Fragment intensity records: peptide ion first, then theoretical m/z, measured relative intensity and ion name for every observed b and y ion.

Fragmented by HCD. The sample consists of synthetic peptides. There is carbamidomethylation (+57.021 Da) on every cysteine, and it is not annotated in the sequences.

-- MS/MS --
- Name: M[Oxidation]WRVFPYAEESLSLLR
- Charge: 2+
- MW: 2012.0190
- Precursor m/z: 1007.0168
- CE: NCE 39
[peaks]
[175.119,10000] "y1"
[288.203,1250] "y2"
[334.122,1250] "b2"
[401.287,625] "y3"
[488.319,833] "y4"
[490.223,625] "b3"
[534.260,417] "b8 2+"
[598.781,417] "b9 2+"
[601.403,625] "y5"
[639.340,625] "y11 2+"
[688.435,3542] "y6"
[736.360,1042] "b5"
[763.361,417] "b12 2+"
[817.478,2708] "y7"
[840.459,625] "y14 2+"
[933.499,4583] "y15 2+"
[946.520,833] "y8"
[1017.557,2084] "y9"
[1067.513,833] "b8"
[1180.621,1459] "y10"
[1277.674,9790] "y11"
[1424.742,3958] "y12"
[1523.810,3125] "y13"

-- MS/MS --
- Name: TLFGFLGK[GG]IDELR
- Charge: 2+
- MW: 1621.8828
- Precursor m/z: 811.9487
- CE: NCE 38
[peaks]
[175.119,1500] "y1"
[215.139,3401] "b2"
[288.203,2200] "y2"
[362.207,200] "b3"
[417.246,2500] "y3"
[419.229,700] "b4"
[529.304,300] "y8 2+"
[532.273,1801] "y4"
[631.349,300] "y10 2+"
[645.357,2100] "y5"
[887.495,1700] "y6"
[944.516,10000] "y7"
[1057.600,5601] "y8"
[1204.668,1500] "y9"
[1261.690,4800] "y10"
[1408.758,3501] "y11"

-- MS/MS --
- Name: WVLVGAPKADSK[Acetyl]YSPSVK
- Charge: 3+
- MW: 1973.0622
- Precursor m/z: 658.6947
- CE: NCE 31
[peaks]
[147.113,900] "y1"
[246.181,600] "y2"
[286.155,7500] "b2"
[333.213,300] "y3"
[399.239,2300] "b3"
[430.266,2800] "y4"
[498.307,100] "b4"
[517.298,1400] "y5"
[626.333,600] "y11 2+"
[674.859,8501] "y12 2+"
[680.361,900] "y6"
[710.378,1100] "y13 2+"
[738.888,6699] "y14 2+"
[788.422,5898] "y15 2+"
[844.965,10000] "y16 2+"
[850.467,700] "y7"
[894.499,1600] "y17 2+"
[937.499,1200] "y8"
[1052.526,1100] "y9"
[1123.563,2300] "y10"
[1251.658,500] "y11"
[1348.711,2400] "y12"
[1476.769,300] "y14"

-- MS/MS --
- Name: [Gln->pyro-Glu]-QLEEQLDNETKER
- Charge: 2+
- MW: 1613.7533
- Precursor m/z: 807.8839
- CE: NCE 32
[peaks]
[175.119,3401] "y1"
[225.123,3301] "b2"
[304.162,2800] "y2"
[354.166,5801] "b3"
[388.698,400] "y6 2+"
[432.257,2000] "y3"
[446.212,300] "y7 2+"
[483.209,4099] "b4"
[502.754,800] "y8 2+"
[533.304,3501] "y4"
[566.783,1300] "y9 2+"
[611.267,1500] "b5"
[631.305,1600] "y10 2+"
[662.347,1801] "y5"
[695.826,800] "y11 2+"
[724.351,700] "b6"
[776.390,6099] "y6"
[891.417,10000] "y7"
[1004.501,7100] "y8"
[1082.464,300] "b9"
[1132.559,2400] "y9"
[1261.602,900] "y10"
[1440.649,200] "b12"

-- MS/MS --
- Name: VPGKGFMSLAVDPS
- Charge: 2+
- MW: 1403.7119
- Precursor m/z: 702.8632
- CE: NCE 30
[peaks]
[106.050,100] "y1"
[197.128,200] "b2"
[203.103,10000] "y2"
[318.130,2600] "y3"
[382.245,200] "b4"
[439.266,100] "b5"
[459.249,200] "b9 2+"
[494.768,500] "b10 2+"
[586.335,300] "b6"
[601.816,500] "b12 2+"
[653.329,200] "y13 2+"
[717.375,500] "b7"
[804.407,400] "b8"
[917.491,700] "b9"
[988.528,1600] "b10"
[1087.597,1200] "b11"
[1202.624,2500] "b12"

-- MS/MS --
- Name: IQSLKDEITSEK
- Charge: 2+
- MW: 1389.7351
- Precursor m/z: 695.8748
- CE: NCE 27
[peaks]
[147.113,1801] "y1"
[242.150,5601] "b2"
[276.155,800] "y2"
[329.182,2100] "b3"
[363.187,1700] "y3"
[442.266,500] "b4"
[464.235,1600] "y4"
[475.245,400] "y8 2+"
[514.785,200] "b9 2+"
[531.787,200] "y9 2+"
[558.301,100] "b10 2+"
[570.361,200] "b5"
[575.304,4700] "y10 2+"
[577.319,800] "y5"
[639.333,4700] "y11 2+"
[685.388,500] "b6"
[706.362,1200] "y6"
[814.430,700] "b7"
[821.389,2900] "y7"
[927.515,800] "b8"
[949.484,3201] "y8"
[1028.562,500] "b9"
[1062.568,1700] "y9"
[1115.594,300] "b10"
[1149.600,10000] "y10"
[1244.637,700] "b11"
[1277.658,300] "y11"